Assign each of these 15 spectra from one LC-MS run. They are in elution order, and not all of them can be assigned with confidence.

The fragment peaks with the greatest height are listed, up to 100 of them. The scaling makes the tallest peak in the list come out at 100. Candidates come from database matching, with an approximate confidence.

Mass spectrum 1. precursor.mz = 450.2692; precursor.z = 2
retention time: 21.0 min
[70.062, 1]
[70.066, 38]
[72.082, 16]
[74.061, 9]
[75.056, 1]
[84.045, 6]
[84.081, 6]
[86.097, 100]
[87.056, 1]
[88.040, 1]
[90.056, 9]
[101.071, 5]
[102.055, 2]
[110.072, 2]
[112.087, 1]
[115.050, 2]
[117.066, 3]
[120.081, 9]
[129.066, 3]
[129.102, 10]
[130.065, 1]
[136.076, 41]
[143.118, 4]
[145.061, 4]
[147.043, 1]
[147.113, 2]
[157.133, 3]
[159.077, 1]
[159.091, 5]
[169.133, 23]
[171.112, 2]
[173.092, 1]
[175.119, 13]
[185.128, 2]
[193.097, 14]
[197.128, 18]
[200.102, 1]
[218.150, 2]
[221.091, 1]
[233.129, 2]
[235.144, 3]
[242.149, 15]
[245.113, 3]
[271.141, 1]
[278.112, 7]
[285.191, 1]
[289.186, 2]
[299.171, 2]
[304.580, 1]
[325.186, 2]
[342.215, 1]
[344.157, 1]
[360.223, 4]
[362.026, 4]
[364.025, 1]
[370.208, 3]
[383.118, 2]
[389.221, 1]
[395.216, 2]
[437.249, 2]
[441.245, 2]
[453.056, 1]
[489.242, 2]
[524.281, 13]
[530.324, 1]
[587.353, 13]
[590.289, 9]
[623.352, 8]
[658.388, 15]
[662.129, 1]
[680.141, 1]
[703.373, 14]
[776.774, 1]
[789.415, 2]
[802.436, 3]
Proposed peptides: {"AGLAGAVAAAK": "high"}
Modifications: none | Protein match: chorismate mutase (CCNA_02305, A0A0H3C8Q9)
Fragment matches: [(72.082, "immonium V"), (84.081, "immonium K-NH3"), (86.097, "immonium L/I"), (101.071, "a2"), (129.066, "b2"), (129.102, "y1-H2O"), (147.113, "y1"), (200.102, "internal-AGA"), (218.150, "y2"), (242.149, "b3"), (289.186, "y3"), (299.171, "internal-GLAG"), (342.215, "y4-H2O"), (360.223, "y4"), (370.208, "b5"), (441.245, "b6"), (530.324, "y6"), (587.353, "y7"), (658.388, "y8")]
Likely also present: GGYVSYVR (2+), giving b2 115.050, y1 175.119, b3 278.112, y3 437.249, y4 524.281, y5 623.352

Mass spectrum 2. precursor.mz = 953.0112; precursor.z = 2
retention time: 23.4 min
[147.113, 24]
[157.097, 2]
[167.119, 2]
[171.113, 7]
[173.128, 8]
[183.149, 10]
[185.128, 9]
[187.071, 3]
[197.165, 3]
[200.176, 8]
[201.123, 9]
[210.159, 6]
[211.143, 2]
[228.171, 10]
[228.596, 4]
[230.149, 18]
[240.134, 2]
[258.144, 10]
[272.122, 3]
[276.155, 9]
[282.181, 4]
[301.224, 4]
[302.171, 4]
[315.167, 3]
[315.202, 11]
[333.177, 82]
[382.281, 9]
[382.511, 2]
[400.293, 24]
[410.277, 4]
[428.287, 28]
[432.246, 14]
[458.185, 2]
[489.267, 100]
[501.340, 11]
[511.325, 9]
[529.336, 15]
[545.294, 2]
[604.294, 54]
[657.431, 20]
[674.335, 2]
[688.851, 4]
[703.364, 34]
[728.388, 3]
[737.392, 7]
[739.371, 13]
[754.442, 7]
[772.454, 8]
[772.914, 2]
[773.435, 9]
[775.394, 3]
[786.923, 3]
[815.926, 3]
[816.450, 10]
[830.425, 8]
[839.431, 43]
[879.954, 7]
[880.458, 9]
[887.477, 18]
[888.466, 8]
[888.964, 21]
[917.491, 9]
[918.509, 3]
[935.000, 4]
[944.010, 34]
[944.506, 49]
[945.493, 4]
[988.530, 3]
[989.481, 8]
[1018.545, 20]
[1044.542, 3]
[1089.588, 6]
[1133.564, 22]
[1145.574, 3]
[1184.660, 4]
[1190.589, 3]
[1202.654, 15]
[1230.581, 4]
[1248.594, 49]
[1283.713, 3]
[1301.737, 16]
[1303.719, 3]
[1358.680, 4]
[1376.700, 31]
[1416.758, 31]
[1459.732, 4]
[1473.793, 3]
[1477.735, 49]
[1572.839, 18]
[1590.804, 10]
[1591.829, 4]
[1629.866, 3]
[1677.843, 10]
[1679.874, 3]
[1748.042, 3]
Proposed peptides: {"KVSITKDDTTIVDGVGEK": "high"}
Modifications: none | Protein match: Chaperonin GroEL (groEL, B8H163)
Fragment matches: [(147.113, "y1"), (157.097, "internal-GV"), (173.128, "internal-SI-CO"), (187.071, "internal-GE"), (200.176, "a2"), (201.123, "internal-SI"), (210.159, "b2-H2O"), (211.143, "b2-NH3"), (228.171, "b2"), (230.149, "internal-TK"), (258.144, "y2-H2O"), (272.122, "internal-VDG"), (276.155, "y2"), (302.171, "internal-SIT"), (315.167, "y3-H2O"), (315.202, "b3"), (333.177, "y3"), (400.293, "a4"), (410.277, "b4-H2O"), (428.287, "b4"), (432.246, "y4"), (489.267, "y5"), (501.340, "a5"), (511.325, "b5-H2O"), (529.336, "b5"), (545.294, "b10^2"), (604.294, "y6"), (657.431, "b6"), (688.851, "y13^2"), (703.364, "y7"), (728.388, "b14-H2O^2"), (737.392, "b14^2"), (739.371, "y14^2"), (754.442, "b7-H2O"), (772.454, "b7"), (786.923, "b15^2"), (816.450, "y8"), (830.425, "y16-H2O^2"), (839.431, "y16^2"), (879.954, "b17^2"), (880.458, "y17-NH3^2"), (887.477, "b8"), (888.964, "y17^2"), (917.491, "y9"), (944.010, "precursor-H2O^2"), (944.506, "precursor-NH3^2"), (988.530, "b9"), (1018.545, "y10"), (1089.588, "b10"), (1133.564, "y11"), (1184.660, "b11-H2O"), (1202.654, "b11"), (1230.581, "y12-H2O"), (1248.594, "y12"), (1283.713, "b12-H2O"), (1301.737, "b12"), (1358.680, "y13-H2O"), (1376.700, "y13"), (1416.758, "b13"), (1459.732, "y14-H2O"), (1473.793, "b14"), (1477.735, "y14"), (1572.839, "b15"), (1590.804, "y15"), (1629.866, "b16"), (1677.843, "y16")]

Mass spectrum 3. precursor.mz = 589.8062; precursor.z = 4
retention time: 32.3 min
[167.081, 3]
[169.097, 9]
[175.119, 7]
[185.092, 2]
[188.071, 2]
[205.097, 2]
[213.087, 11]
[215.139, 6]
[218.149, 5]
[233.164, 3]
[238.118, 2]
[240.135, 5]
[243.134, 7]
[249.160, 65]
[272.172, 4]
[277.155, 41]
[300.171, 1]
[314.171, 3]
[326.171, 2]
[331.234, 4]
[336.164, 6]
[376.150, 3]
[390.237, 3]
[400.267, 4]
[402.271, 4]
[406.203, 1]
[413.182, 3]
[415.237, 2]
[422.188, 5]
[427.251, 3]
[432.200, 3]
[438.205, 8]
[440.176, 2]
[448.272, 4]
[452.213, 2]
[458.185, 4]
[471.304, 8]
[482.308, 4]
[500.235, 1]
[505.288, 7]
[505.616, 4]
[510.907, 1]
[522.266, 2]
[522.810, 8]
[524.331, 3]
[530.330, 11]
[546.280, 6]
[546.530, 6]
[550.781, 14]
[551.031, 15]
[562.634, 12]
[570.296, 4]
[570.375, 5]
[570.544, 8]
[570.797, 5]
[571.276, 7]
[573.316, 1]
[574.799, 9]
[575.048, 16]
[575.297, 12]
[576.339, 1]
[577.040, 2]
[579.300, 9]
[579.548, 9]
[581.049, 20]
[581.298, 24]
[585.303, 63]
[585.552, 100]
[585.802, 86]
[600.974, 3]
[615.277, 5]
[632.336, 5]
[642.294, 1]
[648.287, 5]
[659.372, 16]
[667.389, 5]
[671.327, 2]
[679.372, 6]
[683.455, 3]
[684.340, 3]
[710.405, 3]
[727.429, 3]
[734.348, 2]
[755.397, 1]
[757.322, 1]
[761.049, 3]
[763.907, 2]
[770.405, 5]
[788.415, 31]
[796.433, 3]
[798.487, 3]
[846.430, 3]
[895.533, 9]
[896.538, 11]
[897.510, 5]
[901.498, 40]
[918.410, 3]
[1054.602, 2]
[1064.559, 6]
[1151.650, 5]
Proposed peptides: {"RGGREDGDRPTDAFVWIRPR": "high"}
Modifications: none | Protein match: Ribonuclease E (rne, A0A0H3CAR6)
Fragment matches: [(175.119, "y1"), (272.172, "y2"), (336.164, "b6^2"), (413.182, "b8-H2O^2"), (422.188, "b8^2"), (427.251, "b4"), (438.205, "b12^3"), (500.235, "b9^2"), (505.288, "y12^3"), (510.907, "b14^3"), (522.266, "y17^4"), (522.810, "y8^2"), (524.331, "y4-NH3"), (550.781, "y19^4"), (551.031, "y19^4 isotope"), (562.634, "y14^3"), (585.303, "precursor-H2O^4"), (585.552, "precursor-NH3^4"), (585.802, "precursor-NH3^4 isotope"), (600.974, "y15^3"), (648.287, "b12-NH3^2"), (671.327, "b6"), (679.372, "y11^2"), (710.405, "y5-NH3"), (727.429, "y5")]
Likely also present: PAAPDYPSAPDLVAPKR (3+), giving b2 169.097, b3 240.135, y3 400.267, b5 452.213, y4 471.304, y5 570.375, b6 615.277, y6 683.455, y7 798.487, y8 895.533

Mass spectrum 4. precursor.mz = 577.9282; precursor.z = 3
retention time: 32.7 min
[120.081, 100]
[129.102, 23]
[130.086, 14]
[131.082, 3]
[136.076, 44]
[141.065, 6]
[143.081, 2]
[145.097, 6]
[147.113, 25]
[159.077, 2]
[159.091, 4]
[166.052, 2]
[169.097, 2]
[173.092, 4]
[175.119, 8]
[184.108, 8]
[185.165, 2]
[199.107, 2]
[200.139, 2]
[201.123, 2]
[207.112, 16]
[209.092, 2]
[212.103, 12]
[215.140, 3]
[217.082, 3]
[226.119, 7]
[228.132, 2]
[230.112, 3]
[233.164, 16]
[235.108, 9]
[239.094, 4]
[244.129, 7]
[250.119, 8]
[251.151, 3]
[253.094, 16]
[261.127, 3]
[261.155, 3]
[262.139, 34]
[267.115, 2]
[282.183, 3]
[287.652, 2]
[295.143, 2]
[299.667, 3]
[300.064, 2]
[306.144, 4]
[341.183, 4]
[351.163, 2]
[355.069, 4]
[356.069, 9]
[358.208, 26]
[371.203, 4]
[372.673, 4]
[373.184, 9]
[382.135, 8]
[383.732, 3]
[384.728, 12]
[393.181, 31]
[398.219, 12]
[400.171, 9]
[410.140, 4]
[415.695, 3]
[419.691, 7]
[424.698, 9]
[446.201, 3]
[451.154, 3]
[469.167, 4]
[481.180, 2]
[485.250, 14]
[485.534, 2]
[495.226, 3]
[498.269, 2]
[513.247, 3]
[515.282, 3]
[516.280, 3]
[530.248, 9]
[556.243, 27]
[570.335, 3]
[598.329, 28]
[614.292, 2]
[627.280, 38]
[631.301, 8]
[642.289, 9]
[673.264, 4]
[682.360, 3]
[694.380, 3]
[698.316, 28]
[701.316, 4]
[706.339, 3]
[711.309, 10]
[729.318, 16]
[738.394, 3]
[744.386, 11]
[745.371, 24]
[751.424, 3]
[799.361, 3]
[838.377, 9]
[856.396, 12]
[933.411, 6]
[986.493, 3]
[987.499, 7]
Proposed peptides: {"FIHDESFGTAAYMDK": "high"}
Modifications: none | Protein match: Ribosome-binding factor A (rbfA, B8GWZ3)
Fragment matches: [(120.081, "immonium F"), (129.102, "y1-H2O"), (130.086, "y1-NH3"), (131.082, "internal-GT-CO"), (136.076, "immonium Y"), (141.065, "internal-GT-H2O"), (143.081, "internal-AA"), (145.097, "internal-TA-CO"), (147.113, "y1"), (159.077, "internal-GT"), (173.092, "internal-TA"), (207.112, "internal-SF-CO"), (212.103, "internal-GTA-H2O"), (217.082, "internal-ES"), (230.112, "internal-GTA"), (233.164, "a2"), (235.108, "internal-SF"), (244.129, "y2-H2O"), (251.151, "internal-IH"), (253.094, "internal-HD"), (262.139, "y2"), (306.144, "internal-FGT"), (382.135, "internal-HDE"), (393.181, "y3"), (398.219, "b3"), (410.140, "internal-YMD"), (419.691, "y8-H2O^2"), (469.167, "internal-HDES"), (485.250, "a4"), (513.247, "b4"), (556.243, "y4"), (614.292, "a5"), (627.280, "y5"), (642.289, "b5"), (698.316, "y6"), (711.309, "b6-H2O"), (729.318, "b6"), (799.361, "y7"), (838.377, "y8-H2O"), (856.396, "y8"), (933.411, "b8")]

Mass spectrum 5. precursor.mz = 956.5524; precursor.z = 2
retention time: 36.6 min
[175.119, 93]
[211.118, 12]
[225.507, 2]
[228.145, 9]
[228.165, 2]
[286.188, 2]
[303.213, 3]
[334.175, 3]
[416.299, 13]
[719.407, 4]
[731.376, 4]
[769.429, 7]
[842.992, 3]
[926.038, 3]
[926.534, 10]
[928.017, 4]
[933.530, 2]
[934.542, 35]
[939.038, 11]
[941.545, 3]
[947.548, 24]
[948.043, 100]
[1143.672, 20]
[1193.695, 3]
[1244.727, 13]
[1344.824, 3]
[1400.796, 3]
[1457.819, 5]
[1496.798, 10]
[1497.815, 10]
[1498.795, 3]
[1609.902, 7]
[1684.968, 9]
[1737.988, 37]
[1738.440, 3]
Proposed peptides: {"ARLNGGVTPLTLSSELKR": "high"}
Modifications: none | Protein match: Soluble lytic murein transglycosylase SdpA (sdpA, A0A0H3C7P1)
Fragment matches: [(175.119, "y1"), (211.118, "b2-NH3"), (228.145, "b2"), (286.188, "y2-NH3"), (303.213, "y2"), (416.299, "y3"), (719.407, "y6"), (769.429, "b8"), (842.992, "y16^2"), (933.530, "y8"), (947.548, "precursor-H2O^2"), (948.043, "precursor-NH3^2"), (1143.672, "y10"), (1193.695, "b12"), (1244.727, "y11"), (1400.796, "y13"), (1457.819, "y14"), (1496.798, "b15"), (1609.902, "b16"), (1684.968, "y16"), (1737.988, "b17")]

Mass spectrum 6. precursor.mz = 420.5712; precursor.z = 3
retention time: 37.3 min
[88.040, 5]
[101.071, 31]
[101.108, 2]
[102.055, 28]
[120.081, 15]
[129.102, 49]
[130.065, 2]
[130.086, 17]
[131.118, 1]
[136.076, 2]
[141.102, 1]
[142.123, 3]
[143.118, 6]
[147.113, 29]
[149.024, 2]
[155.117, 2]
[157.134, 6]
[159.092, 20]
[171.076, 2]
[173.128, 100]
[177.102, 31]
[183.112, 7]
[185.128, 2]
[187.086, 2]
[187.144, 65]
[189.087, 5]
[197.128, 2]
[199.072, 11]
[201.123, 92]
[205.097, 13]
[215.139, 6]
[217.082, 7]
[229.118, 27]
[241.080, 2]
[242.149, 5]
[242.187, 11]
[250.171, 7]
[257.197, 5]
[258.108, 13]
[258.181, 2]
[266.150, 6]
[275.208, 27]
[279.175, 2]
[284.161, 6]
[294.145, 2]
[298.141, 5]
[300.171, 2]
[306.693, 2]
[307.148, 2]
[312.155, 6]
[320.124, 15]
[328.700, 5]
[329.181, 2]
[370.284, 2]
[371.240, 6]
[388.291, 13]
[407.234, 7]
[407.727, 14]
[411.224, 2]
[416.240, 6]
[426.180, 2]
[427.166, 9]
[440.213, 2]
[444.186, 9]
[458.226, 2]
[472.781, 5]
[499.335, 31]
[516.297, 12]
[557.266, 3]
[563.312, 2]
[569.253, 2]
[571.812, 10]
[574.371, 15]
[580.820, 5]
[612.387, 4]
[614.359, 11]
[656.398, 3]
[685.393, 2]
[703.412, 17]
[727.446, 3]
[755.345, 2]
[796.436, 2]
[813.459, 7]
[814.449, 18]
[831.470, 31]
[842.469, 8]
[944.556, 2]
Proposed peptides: {"VESIQEWLKK": "high"}
Modifications: none | Protein match: Small ribosomal subunit protein bS16 (rpsP, B8GVS9)
Fragment matches: [(101.071, "immonium Q"), (101.108, "immonium K"), (102.055, "immonium E"), (129.102, "y1-H2O"), (130.086, "y1-NH3"), (147.113, "y1"), (159.092, "immonium W"), (201.123, "a2"), (229.118, "b2"), (257.197, "y2-H2O"), (258.181, "y2-NH3"), (275.208, "y2"), (279.175, "y4-NH3^2"), (298.141, "b3-H2O"), (329.181, "internal-SIQ"), (370.284, "y3-H2O"), (388.291, "y3"), (407.234, "y6-H2O^2"), (407.727, "y6-NH3^2"), (411.224, "b4-H2O"), (416.240, "y6^2"), (426.180, "internal-QEW-H2O"), (444.186, "internal-QEW"), (458.226, "internal-ESIQ"), (472.781, "y7^2"), (516.297, "y8^2"), (571.812, "y9-H2O^2"), (574.371, "y4"), (580.820, "y9^2"), (703.412, "y5"), (813.459, "y6-H2O"), (814.449, "y6-NH3"), (831.470, "y6"), (944.556, "y7")]
Likely also present: TIGFDIDPVRK (3+), giving b2 215.139, y4 499.335, y5 614.359, y6 727.446, y7 842.469

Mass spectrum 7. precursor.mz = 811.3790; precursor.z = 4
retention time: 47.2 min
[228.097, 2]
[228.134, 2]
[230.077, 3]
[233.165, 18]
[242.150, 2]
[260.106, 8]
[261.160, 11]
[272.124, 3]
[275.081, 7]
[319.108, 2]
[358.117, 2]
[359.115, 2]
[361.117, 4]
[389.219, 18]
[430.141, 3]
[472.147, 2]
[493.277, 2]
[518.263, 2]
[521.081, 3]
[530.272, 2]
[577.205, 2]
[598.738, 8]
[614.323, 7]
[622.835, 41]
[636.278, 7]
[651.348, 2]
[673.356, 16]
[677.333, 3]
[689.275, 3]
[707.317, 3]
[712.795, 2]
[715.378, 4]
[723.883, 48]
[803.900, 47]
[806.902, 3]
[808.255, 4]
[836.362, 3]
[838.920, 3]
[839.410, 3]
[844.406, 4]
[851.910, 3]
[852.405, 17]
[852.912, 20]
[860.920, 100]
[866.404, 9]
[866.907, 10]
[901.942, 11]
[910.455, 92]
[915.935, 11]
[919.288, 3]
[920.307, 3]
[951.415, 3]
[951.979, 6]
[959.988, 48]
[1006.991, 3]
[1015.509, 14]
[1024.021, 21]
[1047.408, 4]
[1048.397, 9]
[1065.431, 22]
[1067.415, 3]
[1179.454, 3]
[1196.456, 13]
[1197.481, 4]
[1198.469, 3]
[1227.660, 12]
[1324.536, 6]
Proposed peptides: {"FLQSC[Carbamidomethyl]AEDNMQVVNC[Carbamidomethyl]TTPANYFHALRR": "high"}
Modifications: carbamidomethylation on C5 and carbamidomethylation on C15 | Protein match: 2-oxoglutarate dehydrogenase E1 component (sucA, A0A0H3C4B5)
Fragment matches: [(228.134, "internal-QV"), (230.077, "internal-DN"), (233.165, "a2"), (242.150, "internal-LQ"), (260.106, "internal-MQ"), (261.160, "b2"), (275.081, "internal-NC[Carbamidomethyl]"), (319.108, "internal-SC[Carbamidomethyl]A"), (361.117, "internal-C[Carbamidomethyl]AE"), (389.219, "b3"), (530.272, "y8-NH3^2"), (614.323, "y10-NH3^2"), (622.835, "y10^2"), (636.278, "b5"), (673.356, "y11^2"), (707.317, "b6"), (715.378, "y12-NH3^2"), (723.883, "y12^2"), (803.900, "y13^2"), (836.362, "b7"), (851.910, "y14-H2O^2"), (852.405, "y14-NH3^2"), (852.912, "y14-NH3^2 isotope"), (860.920, "y14^2"), (901.942, "y15-NH3^2"), (910.455, "y15^2"), (959.988, "y16^2"), (1015.509, "y17-NH3^2"), (1024.021, "y17^2"), (1048.397, "b9-NH3"), (1065.431, "b9"), (1179.454, "b10-NH3"), (1324.536, "b11")]

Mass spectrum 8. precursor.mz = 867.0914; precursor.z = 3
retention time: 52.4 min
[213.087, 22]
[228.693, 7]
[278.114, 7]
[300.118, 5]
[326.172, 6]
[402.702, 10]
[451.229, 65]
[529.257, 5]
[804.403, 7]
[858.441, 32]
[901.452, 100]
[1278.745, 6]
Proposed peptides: {"LTDALQSEADESPDLLPPQGAEFR": "low"}
Fragment matches: [(213.087, "internal-PD"), (300.118, "internal-SPD"), (326.172, "internal-PDL"), (402.702, "y7^2"), (451.229, "y3"), (804.403, "y7"), (901.452, "y8")]

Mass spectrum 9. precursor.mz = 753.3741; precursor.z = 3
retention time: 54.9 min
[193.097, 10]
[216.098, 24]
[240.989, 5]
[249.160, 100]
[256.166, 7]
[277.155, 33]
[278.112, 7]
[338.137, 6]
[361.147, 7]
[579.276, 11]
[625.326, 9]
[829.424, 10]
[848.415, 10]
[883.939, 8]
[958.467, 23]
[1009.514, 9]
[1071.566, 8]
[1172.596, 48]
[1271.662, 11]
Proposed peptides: {"LYNTASSSYVTLEHLSDMVK": "fairly high"}
Modifications: none | Protein match: Methyl-accepting chemotaxis protein (CCNA_00543, A0A0H3C4X3)
Fragment matches: [(216.098, "internal-NT"), (249.160, "a2"), (277.155, "b2"), (278.112, "internal-YN"), (338.137, "internal-SSY"), (579.276, "y5"), (829.424, "y7"), (848.415, "y15^2"), (883.939, "b16^2"), (958.467, "y8"), (1071.566, "y9"), (1172.596, "y10"), (1271.662, "y11")]

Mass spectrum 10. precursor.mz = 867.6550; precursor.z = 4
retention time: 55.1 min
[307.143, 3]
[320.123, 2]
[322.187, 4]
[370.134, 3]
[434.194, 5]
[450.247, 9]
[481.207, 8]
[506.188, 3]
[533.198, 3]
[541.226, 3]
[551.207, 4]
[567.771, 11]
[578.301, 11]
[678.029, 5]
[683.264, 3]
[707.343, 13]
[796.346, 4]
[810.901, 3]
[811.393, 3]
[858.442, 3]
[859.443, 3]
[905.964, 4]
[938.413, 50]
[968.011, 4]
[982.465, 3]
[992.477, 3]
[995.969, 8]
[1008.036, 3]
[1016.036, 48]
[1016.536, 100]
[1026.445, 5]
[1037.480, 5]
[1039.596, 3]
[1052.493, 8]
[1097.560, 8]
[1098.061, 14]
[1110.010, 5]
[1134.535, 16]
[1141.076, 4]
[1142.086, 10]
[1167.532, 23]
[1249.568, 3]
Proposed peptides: {"MVDAC[Carbamidomethyl]AAHGIKPFYGPFGAIDDPVAC[Carbamidomethyl]EQQFR": "fairly high"}
Modifications: carbamidomethylation on C5 and carbamidomethylation on C26 | Protein match: Citrate lyase beta subunit (CCNA_03094, A0A0H3CAR4)
Fragment matches: [(322.187, "y2"), (434.194, "y6^2"), (450.247, "y3"), (567.771, "y9^2"), (578.301, "y4"), (707.343, "y5"), (938.413, "y7"), (995.969, "b19^2"), (1026.445, "b10"), (1037.480, "y8"), (1052.493, "b20^2"), (1110.010, "b21^2"), (1134.535, "y9"), (1167.532, "b22^2"), (1249.568, "y10")]

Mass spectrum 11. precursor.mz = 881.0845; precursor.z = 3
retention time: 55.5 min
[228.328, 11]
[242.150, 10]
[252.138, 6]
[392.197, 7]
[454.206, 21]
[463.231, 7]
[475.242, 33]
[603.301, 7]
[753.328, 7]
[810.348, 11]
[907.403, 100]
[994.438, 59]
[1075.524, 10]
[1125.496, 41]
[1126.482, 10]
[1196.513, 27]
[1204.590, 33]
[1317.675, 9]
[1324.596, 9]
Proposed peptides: {"DKTYNPATLAELQAMSPGYDWNR": "fairly high"}
Modifications: none | Protein match: Zinc metalloprotease (CCNA_03619, A0A0H3CCN8)
Fragment matches: [(242.150, "internal-LQ"), (454.206, "y7^2"), (475.242, "y3"), (753.328, "y5"), (810.348, "y6"), (907.403, "y7"), (994.438, "y8"), (1075.524, "b10"), (1125.496, "y9"), (1196.513, "y10"), (1204.590, "b11"), (1317.675, "b12"), (1324.596, "y11")]

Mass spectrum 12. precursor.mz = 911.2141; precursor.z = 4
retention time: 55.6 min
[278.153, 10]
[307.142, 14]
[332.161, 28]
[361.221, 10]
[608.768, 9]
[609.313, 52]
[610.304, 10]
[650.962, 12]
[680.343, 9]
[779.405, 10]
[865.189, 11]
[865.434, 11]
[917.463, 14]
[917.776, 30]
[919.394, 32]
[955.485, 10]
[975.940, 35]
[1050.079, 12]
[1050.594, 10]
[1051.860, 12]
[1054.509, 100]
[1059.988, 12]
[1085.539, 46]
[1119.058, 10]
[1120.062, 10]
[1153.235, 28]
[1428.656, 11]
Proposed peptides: {"ALGFTNIKVDEFAKPSWSRGEESAELVAPYAMK": "low"}
Fragment matches: [(278.153, "y2"), (332.161, "y3-NH3"), (609.313, "y5"), (680.343, "y6"), (779.405, "y7"), (917.463, "b25^3"), (1054.509, "y19^2"), (1153.235, "y31^3")]

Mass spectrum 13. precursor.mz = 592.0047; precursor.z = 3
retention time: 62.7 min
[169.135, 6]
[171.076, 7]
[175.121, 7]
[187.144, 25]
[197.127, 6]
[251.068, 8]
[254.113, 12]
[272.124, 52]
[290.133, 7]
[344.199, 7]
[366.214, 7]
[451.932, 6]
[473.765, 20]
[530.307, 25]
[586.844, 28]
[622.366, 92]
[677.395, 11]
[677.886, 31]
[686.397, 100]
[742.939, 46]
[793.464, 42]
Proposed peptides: {"STTLQAILGFVRPSAGR": "high"}
Modifications: none | Protein match: ABC transporter, ATP-binding protein (CCNA_01586, A0A0H3C8C0)
Fragment matches: [(171.076, "b2-H2O"), (175.121, "y1"), (272.124, "b3-H2O"), (290.133, "b3"), (473.765, "y9^2"), (530.307, "y10^2"), (586.844, "y11^2"), (622.366, "y12^2"), (677.395, "y13-H2O^2"), (677.886, "y13-NH3^2"), (686.397, "y13^2"), (742.939, "y14^2"), (793.464, "y15^2")]

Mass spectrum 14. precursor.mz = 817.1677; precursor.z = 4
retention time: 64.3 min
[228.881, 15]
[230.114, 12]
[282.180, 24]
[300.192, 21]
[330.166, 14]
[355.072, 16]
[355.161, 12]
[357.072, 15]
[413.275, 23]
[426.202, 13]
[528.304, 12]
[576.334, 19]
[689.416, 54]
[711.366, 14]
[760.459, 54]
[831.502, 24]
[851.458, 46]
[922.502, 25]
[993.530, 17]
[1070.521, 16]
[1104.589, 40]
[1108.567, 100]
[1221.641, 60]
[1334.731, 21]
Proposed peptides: {"APDAATTLTLDAYATQTQTGGLSDAAALTNTLK": "fairly high"}
Modifications: none | Protein match: S-layer protein (rsaA, P35828)
Fragment matches: [(330.166, "internal-TLD"), (355.161, "b4"), (426.202, "b5"), (576.334, "y5"), (689.416, "y6"), (760.459, "y7"), (831.502, "y8"), (1070.521, "b11"), (1104.589, "y11")]

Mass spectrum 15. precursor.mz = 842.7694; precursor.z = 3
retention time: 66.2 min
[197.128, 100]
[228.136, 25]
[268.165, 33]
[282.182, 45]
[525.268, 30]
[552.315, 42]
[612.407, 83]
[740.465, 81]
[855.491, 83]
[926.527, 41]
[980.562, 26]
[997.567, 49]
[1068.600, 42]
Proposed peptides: {"VQGPAVTDFMDTPVAAADGAPLALAK": "fairly high"}
Modifications: none | Protein match: Uncharacterized protein (CCNA_00729, A0A0H3C7N4)
Fragment matches: [(197.128, "internal-PV"), (228.136, "b2"), (268.165, "internal-PAV"), (282.182, "internal-APL"), (525.268, "internal-PVAAAD"), (552.315, "b6"), (612.407, "y6"), (740.465, "y8"), (855.491, "y9"), (926.527, "y10"), (997.567, "y11"), (1068.600, "y12")]

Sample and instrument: Sampled organism(s): Caulobacter vibrioides. Experimental condition: strain: NA1000 derivative; material: cells; extract: anti-FLAG co-immunoprecipitation after formaldehyde crosslinking. Digestion of the proteins employed trypsin. Instrument = Q Exactive Plus; fragmentation = HCD.